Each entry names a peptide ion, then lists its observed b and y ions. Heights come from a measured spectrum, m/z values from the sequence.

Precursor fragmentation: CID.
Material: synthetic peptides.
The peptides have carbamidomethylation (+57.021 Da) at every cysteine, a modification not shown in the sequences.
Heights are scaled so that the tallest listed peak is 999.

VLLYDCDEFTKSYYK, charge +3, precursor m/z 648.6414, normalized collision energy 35
922.924 | 60 [y14²⁺]
866.382 | 999 [y13²⁺]
809.840 | 290 [y12²⁺]
728.308 | 80 [y11²⁺]
670.795 | 20 [y10²⁺]
326.244 | 20 [b3]
213.160 | 30 [b2]

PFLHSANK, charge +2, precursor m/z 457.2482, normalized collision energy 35
816.436 | 190 [y7]
767.383 | 160 [b7]
669.368 | 999 [y6]
653.341 | 80 [b6]
582.303 | 50 [b5]
556.284 | 500 [y5]
495.271 | 140 [b4]
419.225 | 300 [y4]
408.722 | 230 [y7²⁺]
384.195 | 50 [b7²⁺]
358.213 | 200 [b3]
335.188 | 50 [y6²⁺]
332.193 | 80 [y3]
261.156 | 90 [y2]
245.128 | 509 [b2]
147.113 | 40 [y1]

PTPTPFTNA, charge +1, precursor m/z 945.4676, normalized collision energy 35
856.420 | 110 [b8]
848.415 | 80 [y8]
747.367 | 999 [y7]
742.377 | 60 [b7]
650.314 | 20 [y6]
641.329 | 40 [b6]
549.267 | 779 [y5]
397.208 | 20 [b4]
305.146 | 20 [y3]

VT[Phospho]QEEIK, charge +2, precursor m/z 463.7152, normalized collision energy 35
827.355 | 300 [y6]
780.318 | 230 [b6]
667.233 | 360 [b5]
646.341 | 719 [y5]
538.191 | 80 [b4]
518.282 | 260 [y4]
409.148 | 80 [b3]
389.239 | 130 [y3]
323.674 | 70 [y5²⁺]
281.090 | 170 [b2]
260.197 | 999 [y2]
259.645 | 30 [y4²⁺]
147.113 | 210 [y1]

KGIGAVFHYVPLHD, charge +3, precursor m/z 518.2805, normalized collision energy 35
1072.594 | 30 [b10]
1027.500 | 30 [y8]
880.431 | 40 [y7]
810.462 | 60 [b8]
743.372 | 240 [y6]
712.870 | 999 [y13²⁺]
710.398 | 50 [b13²⁺]
684.359 | 130 [y12²⁺]
673.403 | 170 [b7]
641.869 | 579 [b12²⁺]
627.817 | 280 [y11²⁺]
599.306 | 30 [y10²⁺]
585.327 | 90 [b11²⁺]
580.309 | 230 [y5]
563.788 | 30 [y9²⁺]
536.801 | 210 [b10²⁺]
526.335 | 30 [b6]
487.266 | 250 [b9²⁺]
481.241 | 370 [y4]
440.719 | 170 [y7²⁺]
427.266 | 20 [b5]
405.735 | 410 [b8²⁺]
384.188 | 30 [y3]
356.229 | 20 [b4]
299.208 | 40 [b3]
271.104 | 150 [y2]

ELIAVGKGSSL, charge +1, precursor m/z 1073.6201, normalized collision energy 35
944.578 | 140 [y10]
942.525 | 579 [b10]
855.493 | 549 [b9]
831.493 | 190 [y9]
768.461 | 390 [b8]
718.409 | 539 [y8]
711.440 | 100 [b7]
647.372 | 460 [y7]
583.345 | 100 [b6]
548.304 | 999 [y6]
526.324 | 270 [b5]
491.282 | 240 [y5]
427.255 | 120 [b4]
356.218 | 40 [b3]

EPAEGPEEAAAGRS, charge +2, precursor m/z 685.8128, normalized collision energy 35
1144.523 | 40 [y12]
1109.475 | 10 [b12]
1073.486 | 70 [y11]
1052.453 | 30 [b11]
981.416 | 30 [b10]
944.443 | 999 [y10]
910.379 | 20 [b9]
887.422 | 589 [y9]
839.342 | 170 [b8]
790.369 | 50 [y8]
710.299 | 20 [b7]
661.326 | 240 [y7]
633.291 | 100 [b13²⁺]
621.291 | 120 [y13²⁺]
581.257 | 20 [b6]
572.765 | 300 [y12²⁺]
537.247 | 180 [y11²⁺]
532.284 | 509 [y6]
484.204 | 130 [b5]
472.725 | 100 [y10²⁺]
461.247 | 569 [y5]
444.215 | 80 [y9²⁺]
427.182 | 150 [b4]
395.688 | 40 [y8²⁺]
390.210 | 669 [y4]
319.172 | 500 [y3]
298.140 | 20 [b3]
262.151 | 60 [y2]
227.103 | 40 [b2]

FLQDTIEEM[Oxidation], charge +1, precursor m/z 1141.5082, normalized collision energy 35
994.440 | 30 [y8]
976.462 | 999 [b8]
881.356 | 250 [y7]
847.420 | 569 [b7]
753.297 | 120 [y6]
718.377 | 599 [b6]
638.270 | 160 [y5]
605.293 | 210 [b5]
537.222 | 150 [y4]
504.245 | 210 [b4]
424.138 | 50 [y3]
389.218 | 70 [b3]

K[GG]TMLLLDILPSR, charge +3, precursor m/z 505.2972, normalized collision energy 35
1042.597 | 80 [b8]
929.512 | 100 [b7]
814.486 | 90 [b6]
813.483 | 10 [y7]
701.401 | 270 [b5]
700.399 | 180 [y6]
670.386 | 10 [b11²⁺]
636.373 | 430 [y11²⁺]
626.870 | 50 [b10²⁺]
588.317 | 40 [b4]
585.849 | 60 [y10²⁺]
585.372 | 130 [y5]
578.344 | 589 [b9²⁺]
521.802 | 480 [b8²⁺]
520.329 | 10 [y9²⁺]
475.233 | 90 [b3]
472.288 | 490 [y4]
465.260 | 280 [b7²⁺]
463.787 | 60 [y8²⁺]
407.245 | 260 [y7²⁺]
359.204 | 999 [y3]
350.703 | 120 [y6²⁺]
344.193 | 20 [b2]
294.662 | 10 [b4²⁺]
293.190 | 40 [y5²⁺]
262.151 | 120 [y2]
236.648 | 10 [y4²⁺]
180.106 | 20 [y3²⁺]
175.119 | 40 [y1]

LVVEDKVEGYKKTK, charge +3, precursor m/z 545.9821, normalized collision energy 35
952.546 | 10 [y8]
912.504 | 30 [b8]
853.478 | 10 [y7]
783.461 | 10 [b7]
761.927 | 80 [y13²⁺]
745.417 | 60 [b13²⁺]
724.435 | 40 [y6]
712.393 | 999 [y12²⁺]
694.893 | 90 [b12²⁺]
684.393 | 20 [b6]
667.414 | 30 [y5]
662.859 | 140 [y11²⁺]
630.845 | 30 [b11²⁺]
598.338 | 50 [y10²⁺]
566.798 | 10 [b10²⁺]
556.298 | 20 [b5]
504.350 | 20 [y4]
485.266 | 10 [b9²⁺]
476.777 | 20 [y8²⁺]
456.755 | 10 [b8²⁺]
441.271 | 20 [b4]
376.255 | 10 [y3]
362.721 | 40 [y6²⁺]
312.228 | 10 [b3]
213.160 | 110 [b2]

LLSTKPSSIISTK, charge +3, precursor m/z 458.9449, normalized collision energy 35
631.372 | 70 [y12²⁺]
574.830 | 999 [y11²⁺]
531.314 | 10 [y10²⁺]
448.277 | 10 [y4]
227.175 | 100 [b2]

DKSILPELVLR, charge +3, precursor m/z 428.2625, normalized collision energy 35
783.425 | 60 [b7]
726.451 | 80 [y6]
629.398 | 40 [y5]
557.329 | 420 [b5]
520.329 | 20 [y9²⁺]
500.355 | 140 [y4]
498.292 | 40 [b9²⁺]
448.758 | 100 [b8²⁺]
444.245 | 80 [b4]
420.271 | 40 [y7²⁺]
392.216 | 70 [b7²⁺]
387.271 | 180 [y3]
363.729 | 999 [y6²⁺]
327.695 | 50 [b6²⁺]
288.203 | 70 [y2]
279.168 | 50 [b5²⁺]
250.681 | 50 [y4²⁺]

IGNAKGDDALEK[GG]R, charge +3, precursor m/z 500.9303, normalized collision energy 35
1084.527 | 10 [b11]
955.484 | 50 [b10]
842.400 | 450 [b9]
771.363 | 110 [b8]
730.421 | 40 [y5]
694.350 | 829 [y12²⁺]
665.839 | 490 [y11²⁺]
663.836 | 100 [b12²⁺]
659.383 | 290 [y4]
656.336 | 90 [b7]
608.818 | 80 [y10²⁺]
573.299 | 70 [y9²⁺]
546.299 | 999 [y3]
542.767 | 120 [b11²⁺]
484.288 | 40 [b5]
480.741 | 30 [y7²⁺]
478.246 | 180 [b10²⁺]
423.227 | 80 [y6²⁺]
421.704 | 90 [b9²⁺]
417.257 | 350 [y2]
386.185 | 60 [b8²⁺]
365.714 | 210 [y5²⁺]
356.193 | 50 [b4]
330.195 | 280 [y4²⁺]
285.156 | 20 [b3]
273.653 | 40 [y3²⁺]
242.648 | 30 [b5²⁺]
209.132 | 10 [y2²⁺]
175.119 | 30 [y1]
171.113 | 30 [b2]

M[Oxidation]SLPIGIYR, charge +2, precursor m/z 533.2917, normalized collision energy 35
918.541 | 20 [y8]
891.464 | 10 [b8]
831.509 | 100 [y7]
728.401 | 230 [b7]
718.425 | 999 [y6]
621.372 | 20 [y5]
558.296 | 40 [b5]
508.288 | 100 [y4]
451.266 | 10 [y3]
416.258 | 50 [y7²⁺]
359.716 | 40 [y6²⁺]
348.159 | 380 [b3]
338.182 | 380 [y2]
235.075 | 290 [b2]